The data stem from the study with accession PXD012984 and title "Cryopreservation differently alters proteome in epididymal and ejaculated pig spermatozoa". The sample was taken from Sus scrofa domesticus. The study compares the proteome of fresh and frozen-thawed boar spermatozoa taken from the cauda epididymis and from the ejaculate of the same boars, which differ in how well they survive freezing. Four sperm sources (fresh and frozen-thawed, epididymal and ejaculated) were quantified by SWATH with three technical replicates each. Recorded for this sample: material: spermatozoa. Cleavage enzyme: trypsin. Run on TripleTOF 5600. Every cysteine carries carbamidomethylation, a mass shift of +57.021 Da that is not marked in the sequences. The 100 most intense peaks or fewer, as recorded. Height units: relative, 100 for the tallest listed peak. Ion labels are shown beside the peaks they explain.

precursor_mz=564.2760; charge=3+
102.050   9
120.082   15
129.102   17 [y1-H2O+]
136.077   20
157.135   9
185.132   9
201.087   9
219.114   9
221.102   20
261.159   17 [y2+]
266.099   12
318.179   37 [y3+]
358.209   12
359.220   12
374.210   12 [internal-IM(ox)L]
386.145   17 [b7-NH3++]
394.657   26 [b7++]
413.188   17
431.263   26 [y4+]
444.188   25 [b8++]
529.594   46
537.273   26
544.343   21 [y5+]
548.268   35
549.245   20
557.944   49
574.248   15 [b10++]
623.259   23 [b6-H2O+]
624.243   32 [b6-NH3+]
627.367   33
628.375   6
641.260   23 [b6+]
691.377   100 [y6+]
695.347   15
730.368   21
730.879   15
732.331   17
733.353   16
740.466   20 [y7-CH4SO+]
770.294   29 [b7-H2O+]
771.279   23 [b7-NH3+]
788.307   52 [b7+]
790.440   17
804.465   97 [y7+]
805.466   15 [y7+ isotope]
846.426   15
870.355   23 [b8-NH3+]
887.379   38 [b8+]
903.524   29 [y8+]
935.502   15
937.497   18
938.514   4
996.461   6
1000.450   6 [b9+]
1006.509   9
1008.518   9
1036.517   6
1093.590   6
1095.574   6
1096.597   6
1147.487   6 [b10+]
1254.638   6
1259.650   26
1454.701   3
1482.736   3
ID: QHSSSNM(ox)VIM(ox)LIGNK (good, 90%)
Calculated mass: 1689.8178 Da
Precursor error: -6.9 ppm
Intensity explained: 55%
Backbone bonds with an ion: 8 of 14
Neutral mass: 1689.806 Da
Stretches of unproven order: Q1-N6, N14-K15